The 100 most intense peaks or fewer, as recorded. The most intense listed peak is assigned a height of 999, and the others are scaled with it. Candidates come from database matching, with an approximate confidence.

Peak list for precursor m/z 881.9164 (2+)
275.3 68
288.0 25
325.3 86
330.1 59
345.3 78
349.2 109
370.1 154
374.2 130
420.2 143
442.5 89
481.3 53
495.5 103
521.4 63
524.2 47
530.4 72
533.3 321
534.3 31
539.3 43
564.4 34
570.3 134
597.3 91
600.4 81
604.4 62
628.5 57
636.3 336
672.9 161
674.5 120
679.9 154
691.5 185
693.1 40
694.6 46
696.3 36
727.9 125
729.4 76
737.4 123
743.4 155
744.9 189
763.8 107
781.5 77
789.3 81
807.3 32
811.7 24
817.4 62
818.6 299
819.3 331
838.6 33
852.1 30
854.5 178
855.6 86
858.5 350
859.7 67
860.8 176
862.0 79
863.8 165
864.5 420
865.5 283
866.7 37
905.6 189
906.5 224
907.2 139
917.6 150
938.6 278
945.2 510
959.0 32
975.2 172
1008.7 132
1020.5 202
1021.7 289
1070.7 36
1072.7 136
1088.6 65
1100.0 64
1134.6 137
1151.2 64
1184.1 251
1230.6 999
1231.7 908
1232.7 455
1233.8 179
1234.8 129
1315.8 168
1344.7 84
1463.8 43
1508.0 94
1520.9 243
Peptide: AGGAYLPIDPDYPEER
Confidence: 98%
Alternatives: none
Formula: C79H115N19O27; Monoisotopic mass: 1761.8210 Da; Error: -1.5 ppm; Backbone bonds with an ion: 6 of 15; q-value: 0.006; Source protein: Plipastatin synthase subunit D (ppsD, P94459); Residues: 1567-1582; Organism: Bacillus subtilis; Neutral mass: 1761.818 Da; Residues whose order the peaks leave open: A1-Y5, P7-I8, P10-D11, P13-R16
Identified fragments:
- 530.4: y4
- 905.6: y7
- 1020.5: y8
- 1230.6: y10
- 420.2: b5
- 533.3: b6
- 743.4: b8
- 858.5: b9
- 1070.7: b11
- 534.3: b6 isotope
- 1231.7: y10 isotope

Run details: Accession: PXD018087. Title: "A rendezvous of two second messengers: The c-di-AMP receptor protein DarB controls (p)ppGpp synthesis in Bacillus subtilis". The biological material was derived from Bacillus subtilis subsp. subtilis str. 168. The sample was digested using trypsin. The technique used to fragment the peptides was CID. Fragment tolerance: 0.5 m/z.